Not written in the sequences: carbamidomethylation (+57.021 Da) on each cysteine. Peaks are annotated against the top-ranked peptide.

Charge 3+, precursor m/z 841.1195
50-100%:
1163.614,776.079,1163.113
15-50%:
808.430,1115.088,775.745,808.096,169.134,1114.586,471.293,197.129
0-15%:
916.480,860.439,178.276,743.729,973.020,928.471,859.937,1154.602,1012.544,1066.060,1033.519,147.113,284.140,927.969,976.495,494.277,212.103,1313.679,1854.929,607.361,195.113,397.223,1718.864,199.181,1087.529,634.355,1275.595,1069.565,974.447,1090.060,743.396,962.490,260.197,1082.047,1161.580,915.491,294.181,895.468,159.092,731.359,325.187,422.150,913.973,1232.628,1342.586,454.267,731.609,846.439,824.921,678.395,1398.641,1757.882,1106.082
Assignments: 147.113 y1; 159.092 immonium W; 169.134 a2; 197.129 b2; 260.197 y2; 294.181 b3; 325.187 int. PNL; 397.223 int. PWL; 454.267 y4-17; 471.293 y4; 494.277 int. PPWL; 607.361 int. PPWLI; 634.355 y5; 678.395 int. PPWLIA; 743.396 y19^3; 775.745 y20^3; 776.079 y20^3 M+1; 808.096 y21^3; 808.430 y21^3 M+1; 859.937 y15^2; 860.439 y15^2 M+1; 915.491 y8; 916.480 y16^2; 973.020 y17^2; 1012.544 y9; 1066.060 y18^2; 1069.565 y10; 1106.082 y19-17^2; 1114.586 y19^2; 1115.088 y19^2 M+1; 1154.602 y20-17^2; 1163.113 y20^2; 1163.614 y20^2 M+1; 1232.628 y11; 1718.864 y15
Rank 1: VPPPWLIAMQRYGPPPSYPNLK - very strong, 99%
Modified residues: none; Error: +0.6 ppm; Bonds covered: 15 of 21; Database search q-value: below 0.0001; Neutral mass: 2520.337 Da; Residues whose order the peaks leave open: A8-R11, P15-S17, P19-N20

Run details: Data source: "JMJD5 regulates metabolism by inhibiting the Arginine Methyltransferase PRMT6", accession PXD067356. The study's record names Homo sapiens and Mus musculus. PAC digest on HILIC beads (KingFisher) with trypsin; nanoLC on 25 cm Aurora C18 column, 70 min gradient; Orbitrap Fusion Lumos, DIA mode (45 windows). Experimental condition: genotype: JMJD5 catalytically dead mutant. Peptides were produced with trypsin as the protease. Data were collected with HCD fragmentation on Orbitrap Fusion Lumos.